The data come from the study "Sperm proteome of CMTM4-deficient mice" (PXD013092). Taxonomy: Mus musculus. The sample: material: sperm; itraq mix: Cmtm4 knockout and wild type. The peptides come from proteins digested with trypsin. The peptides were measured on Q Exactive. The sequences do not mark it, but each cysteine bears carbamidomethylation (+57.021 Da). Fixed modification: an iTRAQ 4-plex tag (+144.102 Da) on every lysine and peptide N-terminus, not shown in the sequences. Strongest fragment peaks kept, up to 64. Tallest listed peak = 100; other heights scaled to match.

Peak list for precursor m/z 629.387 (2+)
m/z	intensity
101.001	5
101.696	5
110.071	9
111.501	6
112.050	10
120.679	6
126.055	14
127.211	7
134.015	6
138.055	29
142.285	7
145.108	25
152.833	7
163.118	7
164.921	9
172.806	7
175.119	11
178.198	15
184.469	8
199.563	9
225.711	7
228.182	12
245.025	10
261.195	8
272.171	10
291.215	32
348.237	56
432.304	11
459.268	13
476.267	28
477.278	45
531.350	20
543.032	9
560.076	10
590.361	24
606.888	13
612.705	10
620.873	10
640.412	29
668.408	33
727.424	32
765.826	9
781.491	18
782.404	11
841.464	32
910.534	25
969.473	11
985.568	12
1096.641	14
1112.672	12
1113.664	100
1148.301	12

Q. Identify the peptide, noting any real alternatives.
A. KNHLEGK
Estimated probability: 0.99

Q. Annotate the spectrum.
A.
* 291.215 = y1
* 348.237 = y2
* 477.278 = y3
* 590.361 = y4
* 727.424 = y5
* 841.464 = y6
* 531.350 = b2
* 668.408 = b3
* 781.491 = b4
* 910.534 = b5
* 459.268 = y3-18
* 640.412 = a3
* 620.873 = prec-17(2+)
* 110.071 = H immonium
* 145.108 = tag ion

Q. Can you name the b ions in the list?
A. b2, b3, b4 and b5.

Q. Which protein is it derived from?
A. Bifunctional phosphoribosylaminoimidazole carboxylase/phosphoribosylaminoimidazole succinocarboxamide synthetase (Paics, Q9DCL9), residues 47 to 53.

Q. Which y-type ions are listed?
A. y1, y2, y3, y4, y5 and y6.

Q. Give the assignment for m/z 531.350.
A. m/z 531.350 is identified as b2, representing the first 2 residues (KN), charge 1+.